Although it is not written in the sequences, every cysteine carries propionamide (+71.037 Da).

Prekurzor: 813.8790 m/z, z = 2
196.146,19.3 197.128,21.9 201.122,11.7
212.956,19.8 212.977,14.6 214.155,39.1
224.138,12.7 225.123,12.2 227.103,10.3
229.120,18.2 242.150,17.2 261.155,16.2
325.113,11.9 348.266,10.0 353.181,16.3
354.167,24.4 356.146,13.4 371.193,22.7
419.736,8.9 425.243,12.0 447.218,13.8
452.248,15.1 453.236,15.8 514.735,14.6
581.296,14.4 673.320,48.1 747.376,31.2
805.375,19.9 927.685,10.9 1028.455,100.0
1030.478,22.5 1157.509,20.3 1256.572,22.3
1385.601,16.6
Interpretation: QLEVEPEEPEGENK
Reliability: secure, 99%
Close rivals: none found
Modified residues: none
Formula: C68H107N17O29
Precursor error: +0.9 ppm
Explained intensity: 74%
Bond coverage: 7 of 13
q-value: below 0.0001
Protein match: Lon protease homolog, mitochondrial (LONP1, Q59HJ6)
Position in protein: 220-233
Neutral mass: 1625.743 Da
Stretches of unproven order: Q1-L2, P6-E8, P9-E10, G11-E12, N13-K14
Assignments:
1028.455	y9
673.320	y6
214.155	a2
354.167	b3-NH3
371.193	b3
1256.572	y11
1157.509	y10
805.375	precursor-NH3^2
229.120	internal EV
242.150	b2
1385.601	y12
353.181	b3-H2O
261.155	y2
453.236	b4-NH3
452.248	b4-H2O
514.735	y9^2
581.296	b5-H2O
447.218	y4
356.146	internal EPE
224.138	b2-H2O
225.123	b2-NH3
201.122	internal EV-CO
227.103	internal EP

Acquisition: The sample was prepared from Bos taurus. Sample details: strain: German Holstein; material: kidney cortex and medulla; medium: total mixed ration, 15% crude protein. enzyme=trypsin. These spectra were measured on Q Exactive HF.